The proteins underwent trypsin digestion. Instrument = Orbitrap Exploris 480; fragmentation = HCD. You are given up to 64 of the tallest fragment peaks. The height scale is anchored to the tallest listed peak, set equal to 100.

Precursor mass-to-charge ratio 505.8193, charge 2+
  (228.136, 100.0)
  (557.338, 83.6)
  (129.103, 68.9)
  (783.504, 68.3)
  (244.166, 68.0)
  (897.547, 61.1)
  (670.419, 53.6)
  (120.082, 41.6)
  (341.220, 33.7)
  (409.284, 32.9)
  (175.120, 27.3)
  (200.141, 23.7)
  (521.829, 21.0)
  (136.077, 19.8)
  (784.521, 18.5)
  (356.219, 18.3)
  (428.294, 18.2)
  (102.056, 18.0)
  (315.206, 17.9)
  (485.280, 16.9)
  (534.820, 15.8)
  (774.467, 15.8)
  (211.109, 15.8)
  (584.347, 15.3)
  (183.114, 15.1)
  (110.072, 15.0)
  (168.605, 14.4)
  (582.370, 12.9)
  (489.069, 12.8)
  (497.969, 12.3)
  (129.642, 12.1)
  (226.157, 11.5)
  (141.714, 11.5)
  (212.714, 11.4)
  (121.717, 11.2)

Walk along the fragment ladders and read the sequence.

Since the precursor at m/z 505.8193 has charge 2+, its neutral mass is 1009.624 Da.

Series: y; read from: C-terminus; start: water plus a proton (19.018):
y2 244.166: +225.148 = a gap consistent with K + P
y3 315.206: +71.040 = A
y4 428.294: +113.088 = L/I
y5 557.338: +129.044 = E
y6 670.419: +113.081 = L/I
y7 783.504: +113.085 = L/I
y8 897.547: +114.043 = N
Taking the last y ion from MH+ leaves 113.08 = L/I

b ladder from the N-terminus, baseline proton = 1.007:
b2 228.136: +227.129 = a gap consistent with A + R, or L/I + N, or Q + V
b3 341.220: +113.084 = L/I

Result: LNLLELA[225.148 Da], incomplete where a mass is shown. I and L are not distinguished.

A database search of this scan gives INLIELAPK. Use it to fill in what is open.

PK weighs 225.148, for the gap of 225.148.
Peptide mass: 1009.617 Da (calculated).

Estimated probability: 0.99
Peaks accounted for:
- 102.056: Imm-E
- 129.103: y1-H2O
- 200.141: a2
- 211.109: b2-NH3
- 226.157: y2-H2O
- 228.136: b2
- 244.166: y2
- 315.206: y3
- 341.220: b3
- 356.219: internal-LIE
- 428.294: y4
- 557.338: y5
- 670.419: y6
- 783.504: y7
- 897.547: y8